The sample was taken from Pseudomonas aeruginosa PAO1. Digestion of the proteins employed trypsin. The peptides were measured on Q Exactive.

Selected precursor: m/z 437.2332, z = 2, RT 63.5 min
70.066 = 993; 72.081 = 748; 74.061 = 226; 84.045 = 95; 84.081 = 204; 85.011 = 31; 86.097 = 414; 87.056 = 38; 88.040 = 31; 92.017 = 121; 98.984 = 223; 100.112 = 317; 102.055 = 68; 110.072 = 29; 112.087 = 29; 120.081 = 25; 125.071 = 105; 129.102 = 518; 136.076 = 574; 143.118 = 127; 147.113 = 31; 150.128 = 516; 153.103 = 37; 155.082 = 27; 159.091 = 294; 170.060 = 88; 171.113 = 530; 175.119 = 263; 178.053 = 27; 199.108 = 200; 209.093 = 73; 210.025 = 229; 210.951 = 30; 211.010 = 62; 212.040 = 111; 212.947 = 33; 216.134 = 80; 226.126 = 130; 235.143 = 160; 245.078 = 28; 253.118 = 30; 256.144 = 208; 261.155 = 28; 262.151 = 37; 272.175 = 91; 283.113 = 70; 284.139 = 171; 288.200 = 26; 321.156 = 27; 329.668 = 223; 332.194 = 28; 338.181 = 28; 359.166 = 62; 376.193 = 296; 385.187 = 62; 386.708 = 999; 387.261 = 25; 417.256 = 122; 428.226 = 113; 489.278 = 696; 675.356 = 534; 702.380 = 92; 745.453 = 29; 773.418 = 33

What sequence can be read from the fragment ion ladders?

Precursor m/z 437.2332, charge 2+, neutral mass 872.452 Da.

Starting from water plus a proton (19.018), the y series reads from the C-terminus:
y1 175.119: +156.101 = R
y2 262.151: +87.032 = S
y3 376.193: +114.042 = N
y4 489.278: +113.085 = L/I
y5 675.356: +186.078 = W
Mass difference, last y ion to MH+: 198.10 = a gap that fits P + T (order open)

Here is the b series, read from the N-terminus and starting from a proton (1.007):
b2 199.108: +198.101 = a gap that fits P + T (order open)
b3 385.187: +186.079 = W

These steps get as far as [198.101 Da]WLNSR, leaving the gaps open. Mass does not tell L from I, so L stands for either.

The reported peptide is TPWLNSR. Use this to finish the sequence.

TP accounts for the 198.101 gap (calc. 198.100).
Peptide mass: 872.450 Da (calculated).

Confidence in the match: high
Fragment annotation:
  70.066 immonium P
  74.061 a1
  86.097 immonium L/I
  87.056 immonium N
  112.087 immonium R-NH3
  159.091 immonium W
  171.113 a2
  175.119 y1
  199.108 b2
  256.144 internal PW-CO
  262.151 y2
  284.139 internal PW
  329.668 y5-NH3++
  338.181 y5++
  359.166 y3-NH3
  376.193 y3
  385.187 b3
  386.708 y6++
  428.226 prec-H2O++
  489.278 y4
  675.356 y5